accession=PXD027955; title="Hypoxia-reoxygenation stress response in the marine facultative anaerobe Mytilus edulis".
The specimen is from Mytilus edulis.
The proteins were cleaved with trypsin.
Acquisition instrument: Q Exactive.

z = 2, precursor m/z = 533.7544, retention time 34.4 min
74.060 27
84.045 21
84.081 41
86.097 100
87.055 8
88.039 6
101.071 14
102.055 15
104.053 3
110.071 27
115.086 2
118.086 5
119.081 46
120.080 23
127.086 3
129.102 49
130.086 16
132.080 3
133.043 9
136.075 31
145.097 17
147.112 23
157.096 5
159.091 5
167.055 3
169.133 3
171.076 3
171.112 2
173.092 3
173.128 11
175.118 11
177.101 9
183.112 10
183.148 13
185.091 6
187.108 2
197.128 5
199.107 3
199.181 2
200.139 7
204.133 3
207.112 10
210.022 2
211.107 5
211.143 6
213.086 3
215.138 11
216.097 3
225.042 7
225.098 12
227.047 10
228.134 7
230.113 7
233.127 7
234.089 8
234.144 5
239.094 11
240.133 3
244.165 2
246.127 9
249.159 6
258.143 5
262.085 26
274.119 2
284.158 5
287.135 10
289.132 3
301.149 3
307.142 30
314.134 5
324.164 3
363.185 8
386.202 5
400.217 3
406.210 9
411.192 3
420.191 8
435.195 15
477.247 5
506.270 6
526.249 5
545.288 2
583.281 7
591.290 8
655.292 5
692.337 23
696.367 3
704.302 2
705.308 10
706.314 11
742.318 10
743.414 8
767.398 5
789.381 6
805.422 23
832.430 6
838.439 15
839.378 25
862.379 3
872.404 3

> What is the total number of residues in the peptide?
It contains 9 residues.

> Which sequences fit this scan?
INPSEYSEK
Probability correct: 99%
Other possibilities: none close

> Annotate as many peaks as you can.
imm. L/I (86.097), y(1)-H2O (129.102), imm. K-NH3 (84.081), imm. Y (136.075), y(7) (839.378), y(1) (147.112), imm. E-H2O (84.045), y(1)-NH3 (130.086), imm. E (102.055), y(6) (742.318), imm. N (87.055), y(3) (363.185), y(7)++ (420.191), b(2) (228.134), a(2) (200.139), y(4) (526.249), internal-PSE (314.134), y(2)-H2O (258.143), b(2)-NH3 (211.107), y(5) (655.292)